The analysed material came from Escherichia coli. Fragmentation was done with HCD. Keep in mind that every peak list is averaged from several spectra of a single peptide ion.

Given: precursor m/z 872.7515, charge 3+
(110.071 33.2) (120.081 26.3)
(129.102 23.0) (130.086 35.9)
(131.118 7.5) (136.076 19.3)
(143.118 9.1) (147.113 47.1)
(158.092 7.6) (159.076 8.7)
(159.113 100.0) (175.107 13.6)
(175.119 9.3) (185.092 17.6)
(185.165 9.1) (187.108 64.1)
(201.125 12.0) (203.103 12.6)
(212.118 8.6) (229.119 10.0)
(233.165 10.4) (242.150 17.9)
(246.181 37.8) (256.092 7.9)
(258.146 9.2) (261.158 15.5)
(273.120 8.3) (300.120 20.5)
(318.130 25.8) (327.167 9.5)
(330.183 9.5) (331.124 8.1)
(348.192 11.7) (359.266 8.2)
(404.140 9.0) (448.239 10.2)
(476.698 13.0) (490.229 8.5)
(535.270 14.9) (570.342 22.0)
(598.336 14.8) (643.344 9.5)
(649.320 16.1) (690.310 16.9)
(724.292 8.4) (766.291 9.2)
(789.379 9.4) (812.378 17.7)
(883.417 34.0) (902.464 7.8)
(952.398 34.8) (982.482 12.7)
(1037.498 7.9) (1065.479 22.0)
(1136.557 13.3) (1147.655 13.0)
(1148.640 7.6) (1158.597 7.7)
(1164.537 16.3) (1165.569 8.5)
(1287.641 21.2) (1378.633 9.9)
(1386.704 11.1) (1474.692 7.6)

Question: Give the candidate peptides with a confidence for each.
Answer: SVANSQDIDLVVDANAVAYNSSDVK and a sodium ion in place of a proton (+21.982 Da), position not fixed by the fragments
ID confidence: 0.99

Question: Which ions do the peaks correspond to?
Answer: 159.11 a2, 187.11 b2, 147.11 y1, 246.18 y2, 130.09 y1-NH3, 952.40 b9, 883.42 y8, 129.10 y1-H2O, 1065.48 b10, 136.08 immonium Y, 242.15 internal AVA, 812.38 y7, 1164.54 b11, 649.32 y6, 535.27 y5, 1136.56 a11, 982.48 y9, 201.13 internal DI-CO, 448.24 y4, 229.12 internal DI, 1378.63 b13, 258.15 b3, 404.14 internal NSSD, 273.12 internal ANS, 331.12 internal SQD, 1037.50 a10

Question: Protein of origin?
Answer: Chaperone protein Skp (skp, P0AEU7), residues 126 to 150.

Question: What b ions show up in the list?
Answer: b2, b3, b9, b10, b11 and b13.